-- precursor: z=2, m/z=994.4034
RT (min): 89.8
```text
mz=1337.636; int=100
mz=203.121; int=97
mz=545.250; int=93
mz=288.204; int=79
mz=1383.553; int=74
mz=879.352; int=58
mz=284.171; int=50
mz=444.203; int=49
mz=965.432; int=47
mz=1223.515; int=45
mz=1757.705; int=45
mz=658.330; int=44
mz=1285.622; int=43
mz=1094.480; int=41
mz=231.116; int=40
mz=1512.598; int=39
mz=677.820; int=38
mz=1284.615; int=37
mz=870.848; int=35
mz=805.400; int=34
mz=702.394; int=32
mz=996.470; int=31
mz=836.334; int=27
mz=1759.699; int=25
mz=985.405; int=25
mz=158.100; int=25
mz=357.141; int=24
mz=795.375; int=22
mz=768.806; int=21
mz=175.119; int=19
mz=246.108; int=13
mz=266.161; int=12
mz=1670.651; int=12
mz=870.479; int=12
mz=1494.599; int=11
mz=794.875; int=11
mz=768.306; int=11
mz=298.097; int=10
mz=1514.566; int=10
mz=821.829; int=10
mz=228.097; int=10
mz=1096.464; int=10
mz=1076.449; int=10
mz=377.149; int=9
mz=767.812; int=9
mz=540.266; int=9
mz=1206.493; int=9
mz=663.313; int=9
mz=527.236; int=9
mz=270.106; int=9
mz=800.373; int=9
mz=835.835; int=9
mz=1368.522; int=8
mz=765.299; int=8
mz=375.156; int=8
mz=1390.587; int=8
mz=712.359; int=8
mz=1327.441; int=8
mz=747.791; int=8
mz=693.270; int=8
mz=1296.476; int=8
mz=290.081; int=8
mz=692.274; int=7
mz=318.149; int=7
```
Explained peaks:
* 203.121 = a2
* 545.250 = y4
* 1383.553 = y10
* 879.352 = y14(2+)
* 284.171 = y2
* 444.203 = y3
* 965.432 = y7
* 1223.515 = y9
* 1757.705 = y14
* 658.330 = y5
* 1094.480 = y8
* 231.116 = b2
* 1512.598 = y11
* 870.848 = y14-NH3(2+)
* 805.400 = y6
* 985.405 = p-H2O(2+)
* 246.108 = int(SGT)
* 266.161 = y2-H2O
* 1670.651 = y13
* 1494.599 = y11-H2O
* 298.097 = int(C(cam)H)
* 228.097 = int(SGT-H2O)
* 1076.449 = y8-H2O
* 1206.493 = y9-NH3
* 527.236 = y4-H2O
* 835.835 = y13(2+)
* 765.299 = b7
* 747.791 = y11-H2O(2+)
* 290.081 = int(EC(cam))
* 692.274 = y10(2+)
* 318.149 = b3
Suggested sequence: MVSGTEC(cam)EEC(cam)FLTC(cam)HK
ID confidence: 0.99
PTMs: carbamidomethylation on C7, carbamidomethylation on C10 and carbamidomethylation on C14
Chemical formula: C80H126N22O29S4
Error: -1.1 ppm
Precursor neutral mass: 1986.792 Da
Order not fixed by the main ion series: M1-V2, G4-T5, H15-K16

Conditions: The sample derives from Homo sapiens. Experimental condition: material: peripheral blood mononuclear cell nuclear extract; treatment: none (nuclear proteome); extract: nuclear extract, FASP digest; method: label-free, SAX fractionation; fraction: SAX pH 6. Peptide fragmentation: HCD.